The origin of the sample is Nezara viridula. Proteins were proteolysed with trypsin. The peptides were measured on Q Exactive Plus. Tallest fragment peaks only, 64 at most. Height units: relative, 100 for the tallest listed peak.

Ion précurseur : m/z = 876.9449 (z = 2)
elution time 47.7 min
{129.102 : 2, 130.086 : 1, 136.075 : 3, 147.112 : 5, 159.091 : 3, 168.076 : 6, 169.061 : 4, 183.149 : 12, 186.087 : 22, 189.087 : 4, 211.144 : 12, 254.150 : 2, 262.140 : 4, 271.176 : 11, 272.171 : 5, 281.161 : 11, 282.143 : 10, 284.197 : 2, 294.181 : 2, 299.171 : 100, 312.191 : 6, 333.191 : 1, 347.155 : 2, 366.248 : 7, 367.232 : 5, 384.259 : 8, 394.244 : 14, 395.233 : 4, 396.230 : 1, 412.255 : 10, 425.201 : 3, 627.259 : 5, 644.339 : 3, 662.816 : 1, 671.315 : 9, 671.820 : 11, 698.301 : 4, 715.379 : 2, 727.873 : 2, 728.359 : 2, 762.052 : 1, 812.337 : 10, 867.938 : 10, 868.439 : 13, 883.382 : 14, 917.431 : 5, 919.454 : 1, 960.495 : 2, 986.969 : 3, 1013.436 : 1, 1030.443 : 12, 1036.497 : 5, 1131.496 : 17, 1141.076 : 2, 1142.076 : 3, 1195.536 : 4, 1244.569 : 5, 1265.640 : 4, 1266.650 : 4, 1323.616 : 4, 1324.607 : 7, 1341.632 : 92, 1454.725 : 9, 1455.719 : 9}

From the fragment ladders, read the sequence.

Precursor (2+) at m/z 876.9449: neutral mass 1751.875 Da.

y series read C-terminus first; origin at water plus a proton (19.018):
y1 147.112: +128.094 = K
y2 262.140: +115.028 = D
y3 425.201: +163.061 = Y
y5 627.259: +202.058 = a gap that may be A + M, or D + S (this step gives no order)
y6 698.301: +71.042 = A
y7 812.337: +114.036 = N
y8 883.382: +71.045 = A
y9 1030.443: +147.061 = F
y10 1131.496: +101.053 = T
y11 1244.569: +113.073 = L/I
y12 1341.632: +97.063 = P
y13 1454.725: +113.093 = L/I
From: last y ion; to: whole peptide (MH+); difference: 298.16 = a gap, not read here

b series, read from the N-terminus, starting from a proton (1.007):
b2 186.087: +185.080 = a gap that may be A + N, or G + Q (this step gives no order)
b3 299.171: +113.084 = L/I
b4 412.255: +113.084 = L/I

Combined: [185.080 Da]LLPLTFANA[202.058 Da]YDK. These steps give only the mass of each gap. Each L may be isoleucine.

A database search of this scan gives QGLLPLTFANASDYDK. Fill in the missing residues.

185.080 = QG (calculated 185.080)
202.058 = SD (calculated 202.059)
Calculated mass 1751.873 Da; observed 1751.875 Da.

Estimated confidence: firm, 99%
Matched peaks: b3+ (299.171); y12+ (1341.632); b2+ (186.087); y10+ (1131.496); b4-H2O+ (394.244); y8+ (883.382); p-NH3++ (868.439); int(LP) (211.144); int(LP-CO) (183.149); y9+ (1030.443); b3-H2O+ (281.161); a3+ (271.176); y12++ isotope (671.820); p-H2O++ (867.938); b3-NH3+ (282.143); b4+ (412.255); y7+ (812.337); y13+ isotope (1455.719); y12++ (671.315); y13+ (1454.725); a4+ (384.259); y12-NH3+ (1324.607); b2-H2O+ (168.076); int(PLT) (312.191); y11+ (1244.569); y5+ (627.259); y1+ (147.112); y12-H2O+ (1323.616); b2-NH3+ (169.061); y2+ (262.140); b4-NH3+ (395.233); y6+ (698.301); y3+ (425.201); int(PLTFAN) (644.339); immonium Y (136.075); y13++ (727.873); int(PLT-H2O) (294.181); int(GLL) (284.197); y1-H2O+ (129.102); y1-NH3+ (130.086); y12-NH3++ (662.816); y9-NH3+ (1013.436)